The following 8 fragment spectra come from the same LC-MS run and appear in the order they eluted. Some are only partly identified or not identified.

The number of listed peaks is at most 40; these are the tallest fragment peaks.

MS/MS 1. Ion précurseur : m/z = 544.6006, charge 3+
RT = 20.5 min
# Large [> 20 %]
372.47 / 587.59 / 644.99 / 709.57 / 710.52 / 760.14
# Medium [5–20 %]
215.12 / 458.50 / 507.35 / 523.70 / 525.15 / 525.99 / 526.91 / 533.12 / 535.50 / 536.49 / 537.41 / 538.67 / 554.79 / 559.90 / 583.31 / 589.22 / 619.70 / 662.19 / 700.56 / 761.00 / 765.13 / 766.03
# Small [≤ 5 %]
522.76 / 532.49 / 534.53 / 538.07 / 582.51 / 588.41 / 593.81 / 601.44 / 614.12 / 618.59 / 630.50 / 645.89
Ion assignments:
m/z 709.57: y12++
m/z 760.14: y13++
m/z 644.99: y11++
m/z 372.47: y6++
m/z 587.59: y10++
m/z 700.56: y12-H2O++
m/z 538.67: precursor-H2O+++
m/z 458.50: y8++
m/z 215.12: b2
m/z 522.76: y9++
m/z 601.44: b11++
Best hit: LTEDEEGN[+0.9840]AKLQQR [75%] or LTEDEEGNAKLQQ[+0.9840]R [10%] or LTEDEEGNAKLQ[+0.9840]QR [10%]
Same sequence; the site is what is uncertain.

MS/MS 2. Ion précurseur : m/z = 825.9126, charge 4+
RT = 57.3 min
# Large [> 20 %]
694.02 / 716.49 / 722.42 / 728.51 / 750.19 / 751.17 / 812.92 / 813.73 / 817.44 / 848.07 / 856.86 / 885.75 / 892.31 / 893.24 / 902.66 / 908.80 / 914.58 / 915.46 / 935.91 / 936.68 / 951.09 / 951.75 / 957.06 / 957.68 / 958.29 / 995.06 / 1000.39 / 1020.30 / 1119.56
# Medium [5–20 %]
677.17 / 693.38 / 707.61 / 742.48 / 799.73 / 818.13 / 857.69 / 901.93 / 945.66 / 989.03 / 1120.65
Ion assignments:
m/z 935.91: y18++
m/z 957.06: y27+++
m/z 856.86: y16++
m/z 1119.56: b10
m/z 892.31: y17++
m/z 716.49: b13++
m/z 1000.39: y9
m/z 693.38: y13++
m/z 901.93: b17++
m/z 799.73: y15++
m/z 1120.65: b10 M+1
Best hit: N[+0.9840]GFIQSLKDDPSQSANVLGEAQKLNDSQAPK [60%] or NGFIQSLKDDPSQSAN[+0.9840]VLGEAQKLNDSQAPK [15%]
Same sequence; the site is what is uncertain.

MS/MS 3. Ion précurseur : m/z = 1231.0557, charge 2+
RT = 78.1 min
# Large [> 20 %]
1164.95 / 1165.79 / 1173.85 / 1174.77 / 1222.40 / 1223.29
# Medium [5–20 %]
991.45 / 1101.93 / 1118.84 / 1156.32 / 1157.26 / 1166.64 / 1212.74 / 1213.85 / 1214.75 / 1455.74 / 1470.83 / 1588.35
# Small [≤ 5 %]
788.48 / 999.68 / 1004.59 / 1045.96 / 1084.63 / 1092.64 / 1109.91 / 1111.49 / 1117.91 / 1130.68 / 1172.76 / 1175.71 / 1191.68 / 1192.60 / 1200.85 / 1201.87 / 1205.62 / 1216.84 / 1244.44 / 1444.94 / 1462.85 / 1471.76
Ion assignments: no ion series assigned
Best hit: no reliable match

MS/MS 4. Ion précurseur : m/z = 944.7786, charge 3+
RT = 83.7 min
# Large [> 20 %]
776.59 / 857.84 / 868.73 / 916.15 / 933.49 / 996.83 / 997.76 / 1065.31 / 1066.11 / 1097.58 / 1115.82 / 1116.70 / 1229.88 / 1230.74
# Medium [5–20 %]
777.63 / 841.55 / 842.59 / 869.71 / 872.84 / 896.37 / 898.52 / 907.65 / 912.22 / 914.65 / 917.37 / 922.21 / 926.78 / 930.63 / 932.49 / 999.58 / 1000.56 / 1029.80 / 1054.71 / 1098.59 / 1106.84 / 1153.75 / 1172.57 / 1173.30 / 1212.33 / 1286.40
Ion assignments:
m/z 996.83: y17++
m/z 1065.31: y18++
m/z 1115.82: y19++
m/z 1229.88: y21++
m/z 868.73: b15++
m/z 1097.58: y9
m/z 841.55: b7
m/z 1098.59: y9 M+1
m/z 1286.40: y22++
m/z 898.52: y15++
m/z 912.22: b16++
m/z 842.59: b7 M+1
Best hit: FNLDLTHPVEDGIFDSGNFEQFLR + a sodium ion in place of a proton (+21.982 Da) (site open) [40%]

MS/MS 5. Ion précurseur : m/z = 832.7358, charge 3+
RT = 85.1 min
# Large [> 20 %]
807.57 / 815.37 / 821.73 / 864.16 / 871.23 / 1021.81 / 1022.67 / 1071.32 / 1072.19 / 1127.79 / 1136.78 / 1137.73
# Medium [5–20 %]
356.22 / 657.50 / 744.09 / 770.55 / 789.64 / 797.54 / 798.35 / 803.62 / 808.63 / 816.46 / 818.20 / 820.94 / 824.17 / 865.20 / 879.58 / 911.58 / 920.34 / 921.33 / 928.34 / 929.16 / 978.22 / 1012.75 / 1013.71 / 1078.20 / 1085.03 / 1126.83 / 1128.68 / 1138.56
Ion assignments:
m/z 1136.78: y20++
m/z 1071.32: y19++
m/z 1021.81: y18++
m/z 807.57: b14++
m/z 864.16: b15++
m/z 871.23: y15++
m/z 356.22: b3
m/z 770.55: y7
m/z 657.50: y6
m/z 978.22: y17++
m/z 1012.75: y9
m/z 911.58: b16-H2O++
m/z 920.34: b16++ or y16-NH3++
m/z 797.54: y14++
Best hit: SHMVSVDFPEMMAEIISVQVPK and a sodium ion in place of a proton (+21.982 Da), position not fixed by the fragments [90%]

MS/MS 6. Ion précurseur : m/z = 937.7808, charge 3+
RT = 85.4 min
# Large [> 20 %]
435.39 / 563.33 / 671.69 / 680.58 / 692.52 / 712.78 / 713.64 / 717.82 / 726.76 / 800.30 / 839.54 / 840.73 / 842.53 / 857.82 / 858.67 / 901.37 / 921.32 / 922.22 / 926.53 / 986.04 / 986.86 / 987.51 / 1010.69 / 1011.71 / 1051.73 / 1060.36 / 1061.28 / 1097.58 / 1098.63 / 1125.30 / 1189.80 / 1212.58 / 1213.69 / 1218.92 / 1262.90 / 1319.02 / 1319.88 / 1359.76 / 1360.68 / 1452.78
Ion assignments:
m/z 857.82: b15++
m/z 1125.30: b20++
m/z 726.76: b13++
m/z 1319.02: b23++
m/z 839.54: y6
m/z 692.52: y5
m/z 680.58: y11++
m/z 986.86: b18++
m/z 1010.69: y8
m/z 1212.58: y10
m/z 563.33: y4
m/z 1262.90: b22++
m/z 1359.76: y11
m/z 901.37: b16++
m/z 1452.78: b13
m/z 800.30: b14++
m/z 435.39: y3
m/z 1218.92: y21++
m/z 1097.58: y9
m/z 842.53: b7
m/z 840.73: y6 M+1
Best hit: FN[+0.9840]LDLTHPVEDGIFDSGNFEQFLR [65%]

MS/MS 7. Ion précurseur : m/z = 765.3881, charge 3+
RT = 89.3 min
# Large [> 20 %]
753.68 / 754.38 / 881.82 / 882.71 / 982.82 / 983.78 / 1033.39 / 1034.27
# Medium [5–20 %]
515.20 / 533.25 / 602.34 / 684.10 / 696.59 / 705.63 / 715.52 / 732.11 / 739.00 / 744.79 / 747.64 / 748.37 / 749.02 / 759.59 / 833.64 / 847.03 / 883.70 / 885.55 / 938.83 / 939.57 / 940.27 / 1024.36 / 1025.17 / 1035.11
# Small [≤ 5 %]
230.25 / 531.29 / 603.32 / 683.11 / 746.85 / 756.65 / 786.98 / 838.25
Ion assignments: no ion series assigned
Best hit: no reliable match

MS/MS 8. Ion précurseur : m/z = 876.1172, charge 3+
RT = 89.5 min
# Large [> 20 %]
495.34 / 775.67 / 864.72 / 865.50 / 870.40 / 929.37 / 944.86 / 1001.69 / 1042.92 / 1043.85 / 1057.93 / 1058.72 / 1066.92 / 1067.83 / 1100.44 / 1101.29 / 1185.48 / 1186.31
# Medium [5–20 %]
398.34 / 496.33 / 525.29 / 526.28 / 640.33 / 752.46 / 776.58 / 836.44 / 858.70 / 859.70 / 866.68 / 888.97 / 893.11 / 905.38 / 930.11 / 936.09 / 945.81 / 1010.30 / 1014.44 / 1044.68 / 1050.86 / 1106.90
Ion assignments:
m/z 1042.92: y20++
m/z 495.34: y5
m/z 1057.93: b20-H2O++
m/z 1100.44: y21++
m/z 929.37: y17++
m/z 1066.92: b20++
m/z 1185.48: y23++
m/z 870.40: precursor-H2O+++
m/z 525.29: b5-H2O
m/z 496.33: y5 M+1
m/z 398.34: y4
m/z 836.44: y8
m/z 640.33: b7-NH3
m/z 1014.44: y19++
m/z 1010.30: b19++
m/z 752.46: b8-H2O
Best hit: QEGLDGGLPEEVLFGNLDLLPPPGK, carrying a sodium ion in place of a proton (+21.982 Da) at an undetermined site [40%]

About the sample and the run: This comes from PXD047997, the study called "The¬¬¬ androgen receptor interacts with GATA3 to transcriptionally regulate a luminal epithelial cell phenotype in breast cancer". Sample source (organism): Homo sapiens. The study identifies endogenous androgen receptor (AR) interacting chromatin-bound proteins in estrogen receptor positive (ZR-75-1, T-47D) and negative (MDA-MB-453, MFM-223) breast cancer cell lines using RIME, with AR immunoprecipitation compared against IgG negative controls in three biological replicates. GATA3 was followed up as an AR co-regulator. Experimental condition: material: breast cancer cell line chromatin; extract: chromatin immunoprecipitation (RIME). The digest was prepared with trypsin. Tandem mass spectra were obtained on LTQ Orbitrap Velos by means of CID fragmentation. The fragment scans are low resolution (about ±0.5 m/z).